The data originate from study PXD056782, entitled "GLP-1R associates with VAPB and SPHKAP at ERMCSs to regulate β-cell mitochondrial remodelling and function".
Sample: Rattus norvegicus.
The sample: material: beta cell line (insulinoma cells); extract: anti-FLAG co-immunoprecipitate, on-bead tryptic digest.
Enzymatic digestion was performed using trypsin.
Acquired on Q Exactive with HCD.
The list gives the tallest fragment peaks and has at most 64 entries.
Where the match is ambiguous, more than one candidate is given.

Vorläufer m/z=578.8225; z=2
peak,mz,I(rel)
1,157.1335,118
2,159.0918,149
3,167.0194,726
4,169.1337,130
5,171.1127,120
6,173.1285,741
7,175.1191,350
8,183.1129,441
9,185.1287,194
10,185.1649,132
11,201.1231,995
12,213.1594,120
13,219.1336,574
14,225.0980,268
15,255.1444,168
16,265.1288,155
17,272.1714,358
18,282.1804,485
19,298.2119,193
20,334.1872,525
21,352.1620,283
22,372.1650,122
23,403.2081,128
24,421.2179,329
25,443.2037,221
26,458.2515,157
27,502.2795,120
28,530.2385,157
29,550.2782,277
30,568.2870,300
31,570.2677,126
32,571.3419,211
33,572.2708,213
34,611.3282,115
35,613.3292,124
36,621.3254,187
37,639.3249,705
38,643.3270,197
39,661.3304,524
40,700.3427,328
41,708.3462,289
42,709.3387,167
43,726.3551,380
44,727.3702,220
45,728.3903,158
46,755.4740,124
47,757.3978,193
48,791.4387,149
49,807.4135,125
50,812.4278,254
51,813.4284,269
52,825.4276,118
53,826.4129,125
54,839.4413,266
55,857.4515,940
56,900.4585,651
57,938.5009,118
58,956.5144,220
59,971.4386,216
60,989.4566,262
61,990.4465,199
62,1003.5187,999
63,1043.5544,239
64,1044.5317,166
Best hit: ISVPVHSFASL (0.98)
Mods: none
Molecular formula: C54H85N13O15
Precursor error: +1.4 ppm
Bond coverage: 5 of 10
Precursor neutral mass: 1155.630 Da
Fragment assignments: [(219.1336, "y2+"), (661.3304, "y6+"), (857.4515, "y8+"), (956.5144, "y9+"), (1043.5544, "y10+"), (201.1231, "b2+"), (938.5009, "b9+"), (839.4413, "y8-H2O+"), (183.1129, "b2-H2O+"), (282.1804, "b3-H2O+"), (173.1285, "a2+"), (334.1872, "int(PVH)"), (372.1650, "int(HSF)"), (421.2179, "int(PVHS)"), (443.2037, "int(HSFA)"), (568.2870, "int(PVHSF)"), (639.3249, "int(PVHSFA)")]